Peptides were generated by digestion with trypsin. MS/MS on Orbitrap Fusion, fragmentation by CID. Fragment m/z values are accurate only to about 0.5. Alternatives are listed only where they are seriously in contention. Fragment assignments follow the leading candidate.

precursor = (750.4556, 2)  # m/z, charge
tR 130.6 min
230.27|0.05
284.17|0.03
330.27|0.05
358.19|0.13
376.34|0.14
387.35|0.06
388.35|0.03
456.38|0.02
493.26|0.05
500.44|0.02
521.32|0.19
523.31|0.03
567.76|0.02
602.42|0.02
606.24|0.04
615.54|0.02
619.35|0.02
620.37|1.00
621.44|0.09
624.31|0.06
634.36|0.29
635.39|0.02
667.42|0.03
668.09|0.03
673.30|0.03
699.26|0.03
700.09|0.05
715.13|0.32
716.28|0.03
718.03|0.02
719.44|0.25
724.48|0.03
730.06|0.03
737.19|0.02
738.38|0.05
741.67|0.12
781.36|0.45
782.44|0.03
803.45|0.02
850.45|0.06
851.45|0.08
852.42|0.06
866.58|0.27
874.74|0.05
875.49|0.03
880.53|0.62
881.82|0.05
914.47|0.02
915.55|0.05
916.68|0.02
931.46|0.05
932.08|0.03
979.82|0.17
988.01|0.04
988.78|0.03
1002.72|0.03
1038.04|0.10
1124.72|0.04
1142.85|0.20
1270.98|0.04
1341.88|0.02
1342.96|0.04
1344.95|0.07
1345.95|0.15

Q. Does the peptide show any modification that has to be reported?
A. Yes. Modification(s): a TMT 6/10/11-plex tag on the N-terminus and a TMT 6/10/11-plex tag on K8.

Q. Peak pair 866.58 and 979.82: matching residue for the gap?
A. The separation is 113.24, consistent with leucine or isoleucine (L/I) at residue mass 113.08.

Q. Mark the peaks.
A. y1 +K[+229.1629] 376.34, y2 +F 523.31, y3 +P 620.37, y4 +V 719.44, y5 +F 866.58, y6 +L 979.82, y7 +Y 1142.85, b1 +[+229.1629]-Q 358.19, b2 +Y 521.32, b3 +L 634.36, b4 +F 781.36, b5 +V 880.53, y3-H2O 602.42, a1 330.27, a2 493.26, precursor-H2O++ 741.67, y3 M+1 621.44, b3 M+1 635.39, b4 M+1 782.44

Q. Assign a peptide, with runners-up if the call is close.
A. [+229.1629]-QYLFVPFK[+229.1629]
How sure: 99%

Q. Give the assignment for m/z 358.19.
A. m/z 358.19 represents b1, namely the first residue (Q), charge 1+.

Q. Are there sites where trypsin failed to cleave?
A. None present.